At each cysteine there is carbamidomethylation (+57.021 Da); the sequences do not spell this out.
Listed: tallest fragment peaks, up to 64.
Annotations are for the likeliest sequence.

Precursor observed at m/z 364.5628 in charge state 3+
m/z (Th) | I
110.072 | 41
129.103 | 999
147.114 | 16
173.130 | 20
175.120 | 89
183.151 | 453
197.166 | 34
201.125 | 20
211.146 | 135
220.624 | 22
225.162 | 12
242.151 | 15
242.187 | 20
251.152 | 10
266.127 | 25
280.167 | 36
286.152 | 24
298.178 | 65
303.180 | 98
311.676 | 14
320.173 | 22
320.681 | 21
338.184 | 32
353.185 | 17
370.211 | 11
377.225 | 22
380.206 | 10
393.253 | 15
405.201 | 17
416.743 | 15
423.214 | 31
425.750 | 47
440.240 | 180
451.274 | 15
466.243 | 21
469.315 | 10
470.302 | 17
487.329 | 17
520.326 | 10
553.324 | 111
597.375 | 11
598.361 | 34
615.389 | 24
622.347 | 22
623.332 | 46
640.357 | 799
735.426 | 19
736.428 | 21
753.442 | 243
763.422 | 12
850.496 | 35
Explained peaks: 110.072 is H immonium, 173.130 is internal LS-CO, 175.120 is y_1, 183.151 is internal PL-CO, 201.125 is internal LS, 211.146 is internal PL, 220.624 is y_3²⁺, 225.162 is b_2-NH3, 242.187 is b_2, 251.152 is internal LH, 266.127 is internal HQ, 280.167 is internal PLS-H2O, 286.152 is y_2-NH3, 298.178 is internal PLS, 303.180 is y_2, 311.676 is y_5-H2O²⁺, 320.173 is internal SLH-H2O, 320.681 is y_5²⁺, 338.184 is internal SLH, 377.225 is y_6²⁺, 416.743 is y_7-H2O²⁺, 423.214 is y_3-NH3, 425.750 is y_7²⁺, 440.240 is y_3, 466.243 is internal SLHQ, 553.324 is y_4, 622.347 is y_5-H2O, 623.332 is y_5-NH3, 640.357 is y_5, 735.426 is y_6-H2O, 753.442 is y_6, 850.496 is y_7
ID: IKPLSLHQR
Posterior probability: 0.98
Mods: none; Molecular formula: C49H86N16O12; Precursor error: +5.0 ppm; Protein match: BBSome complex member BBS7 (BBS7, Q8IWZ6); Location: 488-496; Observed mass: 1090.667 Da; Order not fixed by the main ion series: I1-K2

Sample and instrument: Taxon: Homo sapiens. Fragmentation by HCD.